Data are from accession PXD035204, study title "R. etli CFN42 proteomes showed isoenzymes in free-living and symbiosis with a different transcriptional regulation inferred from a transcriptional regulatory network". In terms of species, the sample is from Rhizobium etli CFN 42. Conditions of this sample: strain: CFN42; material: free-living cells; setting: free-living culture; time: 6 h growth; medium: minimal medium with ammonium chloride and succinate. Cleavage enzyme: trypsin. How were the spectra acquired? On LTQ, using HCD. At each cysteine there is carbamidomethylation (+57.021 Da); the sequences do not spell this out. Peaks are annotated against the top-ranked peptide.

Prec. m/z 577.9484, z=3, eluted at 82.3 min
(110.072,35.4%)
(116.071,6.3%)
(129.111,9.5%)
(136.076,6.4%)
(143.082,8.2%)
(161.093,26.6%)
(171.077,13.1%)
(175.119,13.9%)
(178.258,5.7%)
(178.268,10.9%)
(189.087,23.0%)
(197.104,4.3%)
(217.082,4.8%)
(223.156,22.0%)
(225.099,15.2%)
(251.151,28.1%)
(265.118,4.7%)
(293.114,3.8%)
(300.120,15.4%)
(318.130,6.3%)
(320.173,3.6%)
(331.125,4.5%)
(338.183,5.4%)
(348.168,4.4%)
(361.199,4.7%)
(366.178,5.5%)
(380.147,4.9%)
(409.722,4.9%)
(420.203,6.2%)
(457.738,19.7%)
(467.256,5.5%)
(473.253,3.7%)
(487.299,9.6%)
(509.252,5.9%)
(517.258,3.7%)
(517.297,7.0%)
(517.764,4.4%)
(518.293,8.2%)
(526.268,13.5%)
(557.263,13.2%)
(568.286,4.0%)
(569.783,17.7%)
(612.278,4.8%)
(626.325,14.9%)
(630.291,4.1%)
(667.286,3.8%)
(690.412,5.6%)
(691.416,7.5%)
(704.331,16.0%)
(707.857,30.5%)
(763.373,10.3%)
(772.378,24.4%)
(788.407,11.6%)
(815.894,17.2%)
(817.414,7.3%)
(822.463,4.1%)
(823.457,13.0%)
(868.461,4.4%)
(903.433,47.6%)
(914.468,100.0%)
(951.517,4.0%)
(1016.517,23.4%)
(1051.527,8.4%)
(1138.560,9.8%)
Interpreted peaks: {"imm. H": 110.072, "imm. Y": 136.076, "a2": 161.093, "b2-H2O": 171.077, "y1": 175.119, "b2": 189.087, "internal SH-CO": 197.104, "internal SE": 217.082, "internal SH": 225.099, "internal EY-CO": 265.118, "internal EY": 293.114, "b3-H2O": 300.120, "b3": 318.130, "internal LSH-H2O": 320.173, "internal LSH": 338.183, "internal SEY": 380.147, "y3": 420.203, "y7++": 457.738, "y8++": 526.268, "y4": 557.263, "y9++": 569.783, "y10++": 626.325, "y5": 704.331, "y11++": 707.857, "y12-H2O++": 763.373, "y12++": 772.378, "y13++": 815.894, "y6": 817.414, "y7": 914.468, "y8": 1051.527, "y9": 1138.560}
Call: TSEYLSHPIFHMNR (99%)
Mods: none; Error: +2.0 ppm; Share of listed intensity explained: 62%; Cleavages seen: 12 of 13; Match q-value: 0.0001; Protein's organism: Rhizobium etli; Measured neutral mass: 1730.823 Da; Order taken from the database: M12-N13